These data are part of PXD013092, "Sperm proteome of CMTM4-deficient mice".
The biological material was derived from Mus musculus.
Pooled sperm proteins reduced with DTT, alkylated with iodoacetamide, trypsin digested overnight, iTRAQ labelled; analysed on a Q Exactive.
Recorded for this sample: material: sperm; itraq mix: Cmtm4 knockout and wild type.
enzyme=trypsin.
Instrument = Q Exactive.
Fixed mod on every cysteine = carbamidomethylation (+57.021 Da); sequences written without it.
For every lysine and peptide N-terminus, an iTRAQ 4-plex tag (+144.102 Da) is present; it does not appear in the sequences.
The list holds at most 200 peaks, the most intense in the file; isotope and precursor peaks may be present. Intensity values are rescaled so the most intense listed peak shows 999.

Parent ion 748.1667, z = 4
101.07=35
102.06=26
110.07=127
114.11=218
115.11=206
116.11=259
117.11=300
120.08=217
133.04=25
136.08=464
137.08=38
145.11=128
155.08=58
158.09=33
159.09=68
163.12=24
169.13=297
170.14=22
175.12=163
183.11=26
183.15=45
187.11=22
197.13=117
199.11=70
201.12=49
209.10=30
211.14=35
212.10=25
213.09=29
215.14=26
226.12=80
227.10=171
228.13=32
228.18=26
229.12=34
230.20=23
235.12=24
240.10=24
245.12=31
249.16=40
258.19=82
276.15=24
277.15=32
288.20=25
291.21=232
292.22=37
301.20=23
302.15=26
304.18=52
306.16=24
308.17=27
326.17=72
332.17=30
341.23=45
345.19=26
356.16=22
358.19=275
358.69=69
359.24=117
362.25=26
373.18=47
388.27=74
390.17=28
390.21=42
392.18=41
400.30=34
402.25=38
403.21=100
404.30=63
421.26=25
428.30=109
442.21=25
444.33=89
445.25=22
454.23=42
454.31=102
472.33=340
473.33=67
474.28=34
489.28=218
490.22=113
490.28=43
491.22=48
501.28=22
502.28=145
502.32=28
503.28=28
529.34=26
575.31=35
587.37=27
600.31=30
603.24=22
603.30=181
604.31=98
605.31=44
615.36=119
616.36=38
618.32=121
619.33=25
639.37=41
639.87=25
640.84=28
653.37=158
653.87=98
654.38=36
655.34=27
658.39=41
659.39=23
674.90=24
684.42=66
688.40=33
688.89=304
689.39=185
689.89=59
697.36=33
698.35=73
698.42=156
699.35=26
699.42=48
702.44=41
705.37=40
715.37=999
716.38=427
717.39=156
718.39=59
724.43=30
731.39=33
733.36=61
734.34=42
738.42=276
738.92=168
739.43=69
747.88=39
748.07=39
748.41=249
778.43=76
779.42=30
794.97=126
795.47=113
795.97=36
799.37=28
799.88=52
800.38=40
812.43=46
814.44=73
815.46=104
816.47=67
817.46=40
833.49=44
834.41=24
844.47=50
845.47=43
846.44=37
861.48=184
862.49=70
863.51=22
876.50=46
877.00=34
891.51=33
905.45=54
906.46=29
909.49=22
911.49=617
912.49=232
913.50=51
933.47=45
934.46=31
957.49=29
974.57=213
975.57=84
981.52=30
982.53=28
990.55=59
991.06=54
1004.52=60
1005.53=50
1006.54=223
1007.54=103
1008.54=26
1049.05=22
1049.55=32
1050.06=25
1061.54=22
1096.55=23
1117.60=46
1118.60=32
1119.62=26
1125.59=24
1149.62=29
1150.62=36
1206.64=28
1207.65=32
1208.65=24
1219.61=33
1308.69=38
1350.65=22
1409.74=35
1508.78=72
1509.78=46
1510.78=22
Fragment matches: [(175.12, "y1 +R"), (390.21, "y3 +QS"), (489.28, "y4 +V"), (618.32, "y5 +E"), (715.37, "y6 +P"), (358.19, "y6++"), (814.44, "y7 +V"), (911.49, "y8 +P"), (1125.59, "y10 +DV"), (258.19, "b1 +L"), (359.24, "b2 +T"), (472.33, "b3 +L"), (698.42, "b5 +PE"), (861.48, "b6 +Y"), (974.57, "b7 +L"), (653.37, "b10++ +PPH"), (688.89, "b11++ +A"), (738.42, "b12++ +V"), (794.97, "b13++ +I"), (876.50, "b14++ +Y"), (990.55, "b16++ +ID"), (158.09, "y1-NH3"), (245.12, "y2-NH3"), (373.18, "y3-NH3"), (600.31, "y5-H2O"), (697.36, "y6-H2O"), (698.35, "y6-NH3"), (341.23, "b2-H2O"), (454.31, "b3-H2O"), (230.20, "a1"), (444.33, "a3"), (833.49, "a6"), (169.13, "int. VP-CO"), (183.15, "int. LP-CO"), (197.13, "int. VP"), (199.11, "int. PE-CO"), (201.12, "int. ID-CO"), (209.10, "int. HA"), (211.14, "int. LP"), (215.14, "int. TL"), (227.10, "int. PE"), (228.13, "int. VQ"), (229.12, "int. ID"), (235.12, "int. PH"), (249.16, "int. YL-CO"), (277.15, "int. YL"), (306.16, "int. PHA"), (308.17, "int. HAV"), (326.17, "int. VPE"), (332.17, "int. PPH"), (390.17, "int. PEY"), (392.18, "int. YID"), (403.21, "int. PPHA"), (421.26, "int. HAVI"), (454.23, "int. PEVQ"), (502.28, "int. PPHAV"), (615.36, "int. PPHAVI"), (101.07, "Imm-Q"), (102.06, "Imm-E"), (110.07, "Imm-H"), (136.08, "Imm-Y"), (145.11, "cleaved tag"), (114.11, "tag reporter"), (115.11, "tag reporter"), (116.11, "tag reporter"), (117.11, "tag reporter"), (137.08, "Imm-Y M+1"), (170.14, "int. VP-CO M+1"), (358.69, "y6++ M+1"), (473.33, "b3 M+1"), (490.28, "y4 M+1"), (503.28, "int. PPHAV M+1"), (616.36, "int. PPHAVI M+1"), (619.33, "y5 M+1"), (653.87, "b10++ M+1"), (654.38, "b10++ M+2"), (689.39, "b11++ M+1"), (689.89, "b11++ M+2"), (699.35, "y6-NH3 M+1"), (699.42, "b5 M+1"), (716.38, "y6 M+1"), (717.39, "y6 M+2"), (718.39, "y6 M+3"), (738.92, "b12++ M+1"), (739.43, "b12++ M+2"), (795.47, "b13++ M+1"), (795.97, "b13++ M+2"), (862.49, "b6 M+1"), (877.00, "b14++ M+1"), (912.49, "y8 M+1"), (913.50, "y8 M+2"), (975.57, "b7 M+1"), (991.06, "b16++ M+1")]
Sequences that fit: {"LTLPEYLPPHAVIYIDVPVPEVQSR": "99%"}
PTMs: only the fixed ones
Calculated monoisotopic mass: 2988.6446 Da
Error: -2.3 ppm
Cleavages seen: 20 of 24
Protein match: NADH dehydrogenase [ubiquinone] 1 alpha subcomplex subunit 10, mitochondrial (Ndufa10, Q99LC3)
Location: 193-217
Order taken from the database: P4-E5, P8-H10, Q23-S24